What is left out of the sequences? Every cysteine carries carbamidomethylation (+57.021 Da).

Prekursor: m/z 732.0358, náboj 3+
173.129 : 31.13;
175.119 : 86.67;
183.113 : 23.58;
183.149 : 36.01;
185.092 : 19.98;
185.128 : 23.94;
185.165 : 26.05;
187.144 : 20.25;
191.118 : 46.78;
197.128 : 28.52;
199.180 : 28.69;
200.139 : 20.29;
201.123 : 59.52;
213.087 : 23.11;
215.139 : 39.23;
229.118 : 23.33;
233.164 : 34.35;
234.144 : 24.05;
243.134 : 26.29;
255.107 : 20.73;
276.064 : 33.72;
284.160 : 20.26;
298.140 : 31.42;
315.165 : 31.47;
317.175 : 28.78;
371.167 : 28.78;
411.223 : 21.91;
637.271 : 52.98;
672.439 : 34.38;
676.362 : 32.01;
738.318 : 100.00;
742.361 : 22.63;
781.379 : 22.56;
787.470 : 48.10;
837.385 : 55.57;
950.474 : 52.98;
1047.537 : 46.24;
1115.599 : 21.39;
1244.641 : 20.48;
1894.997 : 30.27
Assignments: 175.119: y1 +R, 637.271: y6, 738.318: y7 +T, 837.385: y8 +V, 950.474: y9 +L
Peptide: FGDQVLEINDILVTGCSGTR - 90%
Mods: only the fixed ones
Calculated monoisotopic mass: 2193.0736 Da
Backbone bonds with an ion: 5 of 19
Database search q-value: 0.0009
From protein: Putative syntenin (G4VM57)
Taxon: Schistosoma mansoni
Stretches of unproven order: F1-I11, G15-T19

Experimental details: Sample from Schistosoma mansoni. The sample: material: male posterior third (back end); time: adult, 45 days after mouse infection; sex: male. Digest: trypsin.